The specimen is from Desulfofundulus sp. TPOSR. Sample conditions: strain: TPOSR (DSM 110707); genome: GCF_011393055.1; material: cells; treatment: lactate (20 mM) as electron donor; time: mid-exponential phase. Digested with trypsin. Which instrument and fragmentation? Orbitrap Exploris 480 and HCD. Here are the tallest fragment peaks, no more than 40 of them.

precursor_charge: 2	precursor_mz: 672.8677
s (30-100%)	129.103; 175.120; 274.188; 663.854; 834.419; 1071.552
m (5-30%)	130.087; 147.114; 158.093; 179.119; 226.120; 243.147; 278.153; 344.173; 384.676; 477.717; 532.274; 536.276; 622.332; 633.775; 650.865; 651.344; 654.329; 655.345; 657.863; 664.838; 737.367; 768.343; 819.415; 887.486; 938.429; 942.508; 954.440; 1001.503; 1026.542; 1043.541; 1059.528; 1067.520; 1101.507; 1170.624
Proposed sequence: STLRQNLEEVR [0.99]
Mods: none; Formula: C55H97N19O20; Calculated monoisotopic mass: 1343.7157 Da; Precursor mass error: +3.8 ppm; Matched intensity: 41%; Protein match: Nucleotidyltransferase domain-containing protein (SAMN02745219_02688, A0A1M6JS97); Position in protein: 23-33; Measured neutral mass: 1343.721 Da
Fragment annotation: 175.120 y1+, 274.188 y2+, 532.274 y4+, 1043.541 y8+, 942.508 b8+, 1071.552 b9+, 536.276 b9++, 1170.624 b10+, 158.093 y1-NH3+, 1026.542 y8-NH3+, 663.854 precursor-H2O++